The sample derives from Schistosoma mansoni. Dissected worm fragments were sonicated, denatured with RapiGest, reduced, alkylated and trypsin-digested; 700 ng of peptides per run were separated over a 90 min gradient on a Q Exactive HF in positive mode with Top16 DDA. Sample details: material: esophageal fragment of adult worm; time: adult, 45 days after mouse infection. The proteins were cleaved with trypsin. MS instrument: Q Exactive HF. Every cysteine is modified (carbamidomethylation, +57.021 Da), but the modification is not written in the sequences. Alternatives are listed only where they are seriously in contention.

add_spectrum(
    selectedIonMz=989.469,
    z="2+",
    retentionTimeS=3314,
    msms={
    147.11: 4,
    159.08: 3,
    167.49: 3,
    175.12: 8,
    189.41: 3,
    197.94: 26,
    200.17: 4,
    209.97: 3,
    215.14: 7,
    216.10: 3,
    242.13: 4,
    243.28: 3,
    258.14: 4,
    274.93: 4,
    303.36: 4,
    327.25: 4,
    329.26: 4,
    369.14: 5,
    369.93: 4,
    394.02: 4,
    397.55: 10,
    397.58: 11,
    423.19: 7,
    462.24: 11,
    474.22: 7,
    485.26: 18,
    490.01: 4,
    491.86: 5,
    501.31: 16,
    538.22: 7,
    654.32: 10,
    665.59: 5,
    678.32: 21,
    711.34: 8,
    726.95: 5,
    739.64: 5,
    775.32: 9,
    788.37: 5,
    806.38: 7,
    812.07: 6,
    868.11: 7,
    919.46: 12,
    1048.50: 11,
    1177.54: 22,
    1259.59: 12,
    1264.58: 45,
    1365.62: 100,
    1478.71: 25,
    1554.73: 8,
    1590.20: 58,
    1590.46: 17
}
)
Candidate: LEEQLTSEELQSETWR (very strong, 99%)
Modifications: none
Formula: C84H132N22O33
Theoretical neutral mass: 1976.9327 Da
Share of listed intensity explained: 47%
Bond coverage: 10 of 15
What each peak is: {"175.12": "y(1)", "462.24": "y(3)", "678.32": "y(5)", "806.38": "y(6)", "919.46": "y(7)", "1048.50": "y(8)", "1177.54": "y(9)", "1264.58": "y(10)", "1365.62": "y(11)", "1478.71": "y(12)", "788.37": "y(6)-H2O", "215.14": "a(2)", "216.10": "internal QS"}